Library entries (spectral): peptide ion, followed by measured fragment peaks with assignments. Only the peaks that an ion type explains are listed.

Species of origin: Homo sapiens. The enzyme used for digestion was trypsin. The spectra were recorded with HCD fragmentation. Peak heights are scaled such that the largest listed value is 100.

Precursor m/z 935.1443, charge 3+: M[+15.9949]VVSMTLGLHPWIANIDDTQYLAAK
110.071 7 immonium H
147.114 7 y1+
183.113 6 b2-CH4SO+
201.123 8 y2-NH3+
219.116 100 a2+
247.111 61 b2+
282.181 7 b3-CH4SO+
289.186 5 y3+
318.185 5 a3+
346.180 44 b3+
565.337 6 y5+
794.427 8 y7+
859.941 8 y15++
928.486 6 y16++
1024.502 10 y9+
1120.582 20 y20++
1186.118 6 y21++
1229.627 32 y22++
1230.133 57 y22++ isotope
1251.622 8 y11+
1279.164 27 y23++
1279.669 51 y23++ isotope
1322.656 10 y12+
1718.877 39 y15+
Posterior probability: 99%

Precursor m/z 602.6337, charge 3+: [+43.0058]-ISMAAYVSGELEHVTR
136.076 36 immonium Y
143.082 24 int. AA
173.128 17 int. VT-CO
175.119 8 y1+
201.123 16 int. VT
207.113 11 int. AY-CO
235.108 18 int. AY
235.144 19 int. YV-CO
263.139 7 int. YV
276.167 12 y2+
306.145 24 int. AAY
357.159 33 b3-H2O+
375.169 7 b3+
375.235 10 y3+
446.206 5 b4+
512.294 24 y4+
514.262 17 y9++
563.796 11 y10++
641.337 19 y5+
645.328 10 y11++
680.847 9 y12++
716.366 9 y13++
754.422 20 y6+
883.466 8 y7+
940.485 35 y8+
1027.517 100 y9+
1126.586 35 y10+
1289.648 10 y11+
Posterior probability: 99%

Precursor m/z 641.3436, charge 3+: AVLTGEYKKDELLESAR
136.075 5 immonium Y
143.118 89 a2+
171.113 61 b2+
175.118 6 y1+
187.144 5 int. LT-CO
215.138 13 int. LT
284.195 13 b3+
288.118 10 int. TGE
292.166 15 int. YK
333.187 19 y3+
462.230 37 y4+
575.313 31 y5+
584.643 11 y15+++
584.978 22 y15+++ isotope
594.834 12 y10++
676.366 20 y11++
688.400 20 y6+
769.395 64 y13++
810.907 5 y14-H2O++
817.448 18 y7+
819.918 100 y14++
867.447 15 y15-H2O++
876.461 100 y15++
932.470 53 y8+
1060.564 47 y9+
1188.655 13 y10+
1351.733 4 y11+
Posterior probability: 99%